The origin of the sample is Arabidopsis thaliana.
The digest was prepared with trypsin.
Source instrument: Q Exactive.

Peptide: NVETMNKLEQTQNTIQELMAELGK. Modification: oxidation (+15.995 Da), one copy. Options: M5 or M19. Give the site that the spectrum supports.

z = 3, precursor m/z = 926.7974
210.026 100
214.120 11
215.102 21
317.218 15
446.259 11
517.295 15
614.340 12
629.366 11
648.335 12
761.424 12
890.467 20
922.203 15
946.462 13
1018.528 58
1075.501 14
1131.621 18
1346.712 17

Agreement with y8 at 890.467, y9 at 1018.528 and y10 at 1131.621 is found for M5 but not for M19. It is on M5, making the peptide NVETM(+15.99)NKLEQTQNTIQELMAELGK.

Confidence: 99%
Assigned peaks:
214.12  b2
317.22  y3
446.26  y4
517.30  y5
648.34  y6
761.42  y7
890.47  y8
946.46  b8
1018.53  y9
1075.50  b9
1131.62  y10
1346.71  y12